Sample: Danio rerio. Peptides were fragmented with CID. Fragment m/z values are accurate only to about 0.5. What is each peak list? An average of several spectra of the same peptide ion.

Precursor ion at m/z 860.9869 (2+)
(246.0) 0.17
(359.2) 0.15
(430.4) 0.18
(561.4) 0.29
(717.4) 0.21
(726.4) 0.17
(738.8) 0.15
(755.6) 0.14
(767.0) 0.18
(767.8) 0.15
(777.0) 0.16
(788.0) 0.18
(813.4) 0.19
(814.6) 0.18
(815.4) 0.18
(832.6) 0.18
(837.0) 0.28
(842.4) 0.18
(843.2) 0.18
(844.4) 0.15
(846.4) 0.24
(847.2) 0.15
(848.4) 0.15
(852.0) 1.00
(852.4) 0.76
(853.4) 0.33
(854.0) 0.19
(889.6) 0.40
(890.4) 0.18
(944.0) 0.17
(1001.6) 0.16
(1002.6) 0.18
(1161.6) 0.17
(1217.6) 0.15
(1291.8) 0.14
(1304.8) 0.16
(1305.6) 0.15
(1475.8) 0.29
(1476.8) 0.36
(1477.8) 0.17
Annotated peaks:
m/z 359.2: y3
m/z 430.4: y4
m/z 561.4: y5
m/z 717.4: y13-H2O++
m/z 726.4: y13++
m/z 767.0: y14-H2O++
m/z 815.4: b8-NH3
m/z 832.6: b8
m/z 852.0: p-H2O++
m/z 889.6: y8
m/z 890.4: y8 13C
m/z 1002.6: y9
m/z 1217.6: y11
m/z 1291.8: b12
m/z 1304.8: y12
m/z 1475.8: b14
Best candidate: AVVFSNTIQSIMAIVK - 0.99
Bonds covered: 9 of 15
Residues the ladder does not order: A1-V3, N6-T7, Q9-I11, V15-K16